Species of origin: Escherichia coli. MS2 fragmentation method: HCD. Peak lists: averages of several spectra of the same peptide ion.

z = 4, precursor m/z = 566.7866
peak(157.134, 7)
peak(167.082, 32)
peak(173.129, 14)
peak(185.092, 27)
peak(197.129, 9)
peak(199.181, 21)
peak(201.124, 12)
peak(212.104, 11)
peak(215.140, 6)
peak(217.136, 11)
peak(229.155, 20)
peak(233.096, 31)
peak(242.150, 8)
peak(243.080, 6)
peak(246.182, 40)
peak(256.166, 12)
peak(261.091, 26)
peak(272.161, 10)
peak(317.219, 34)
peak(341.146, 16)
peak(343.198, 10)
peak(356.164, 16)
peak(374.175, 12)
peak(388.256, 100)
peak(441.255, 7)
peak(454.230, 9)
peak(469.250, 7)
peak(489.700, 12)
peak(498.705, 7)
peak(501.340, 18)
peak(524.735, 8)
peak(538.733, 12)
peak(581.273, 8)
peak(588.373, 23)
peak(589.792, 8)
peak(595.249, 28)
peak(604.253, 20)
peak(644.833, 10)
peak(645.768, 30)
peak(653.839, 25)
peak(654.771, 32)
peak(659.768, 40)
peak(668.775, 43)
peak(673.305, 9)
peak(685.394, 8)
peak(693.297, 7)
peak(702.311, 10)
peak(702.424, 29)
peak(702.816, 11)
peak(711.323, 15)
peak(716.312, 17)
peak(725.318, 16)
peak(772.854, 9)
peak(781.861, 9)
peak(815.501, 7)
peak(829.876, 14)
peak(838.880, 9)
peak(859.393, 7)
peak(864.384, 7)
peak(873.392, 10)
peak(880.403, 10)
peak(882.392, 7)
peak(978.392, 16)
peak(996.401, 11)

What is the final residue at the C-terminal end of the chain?
Lysine, i.e. K.

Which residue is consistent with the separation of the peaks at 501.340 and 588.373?
It works out to 87.033, which fits serine (S) (residue mass 87.032).

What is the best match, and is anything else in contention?
EMLIADGIDPNELLNSLAAVK and a potassium ion in place of a proton (+37.956 Da), position not fixed by the fragments
Confidence in the match: near certain, 99%

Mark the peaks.
173.129  SL-CO internal
201.124  SL internal
212.104  PN internal
229.155  y2-NH3+
233.096  a2+
242.150  AAV internal
243.080  b2-H2O+
246.182  y2+
256.166  LAA internal
261.091  b2+
272.161  SLA internal
317.219  y3+
341.146  PNE internal
343.198  y7-NH3++
356.164  b3-H2O+
374.175  b3+
388.256  y4+
454.230  PNEL internal
469.250  b4-H2O+
501.340  y5+
588.373  y6+
685.394  y7-NH3+
815.501  y8+